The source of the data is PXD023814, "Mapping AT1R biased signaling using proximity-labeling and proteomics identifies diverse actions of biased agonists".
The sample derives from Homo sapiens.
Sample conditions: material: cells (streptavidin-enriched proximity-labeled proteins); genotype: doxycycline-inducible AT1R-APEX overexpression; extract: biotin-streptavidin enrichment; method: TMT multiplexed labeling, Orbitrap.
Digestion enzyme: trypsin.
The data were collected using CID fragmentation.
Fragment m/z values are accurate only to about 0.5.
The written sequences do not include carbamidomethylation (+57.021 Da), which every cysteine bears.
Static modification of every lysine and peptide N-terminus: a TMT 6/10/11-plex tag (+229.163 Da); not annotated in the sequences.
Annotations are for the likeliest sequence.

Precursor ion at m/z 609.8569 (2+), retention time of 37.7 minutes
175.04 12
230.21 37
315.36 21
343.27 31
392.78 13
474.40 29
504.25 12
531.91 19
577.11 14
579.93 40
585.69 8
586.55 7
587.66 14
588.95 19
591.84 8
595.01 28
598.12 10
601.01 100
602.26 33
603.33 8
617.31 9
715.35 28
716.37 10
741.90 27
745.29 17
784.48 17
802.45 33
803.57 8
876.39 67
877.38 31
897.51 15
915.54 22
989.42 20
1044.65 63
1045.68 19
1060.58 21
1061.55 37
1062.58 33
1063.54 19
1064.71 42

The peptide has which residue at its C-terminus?
That is arginine (R).

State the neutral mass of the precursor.
1217.699 Da, i.e. (m/z − 1.00728) × 2.

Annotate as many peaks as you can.
y1 +R	175.04
y4 +SLE	504.25
y5 +L	617.31
y6 +Q	745.29
y7 +M	876.39
b1 +I	343.27
b2 +M	474.40
b3 +Q	602.26
b4 +L	715.35
b5 +S	802.45
b6 +L	915.54
b7 +E	1044.65
b5-H2O	784.48
b6-H2O	897.51
a1	315.36
precursor-H2O++	601.01
b3 13C	603.33
b4 13C	716.37
b5 13C	803.57
y7 13C	877.38
b7 13C	1045.68

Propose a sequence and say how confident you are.
IMQLSLER (confidence 99%)

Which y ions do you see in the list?
y1, y4, y5, y6 and y7.

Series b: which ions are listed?
b1, b2, b3, b4, b5, b6 and b7.

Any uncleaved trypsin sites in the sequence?
None present.

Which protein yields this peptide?
Angiomotin-like protein 1 (AMOTL1, Q8IY63), residues 265 to 272.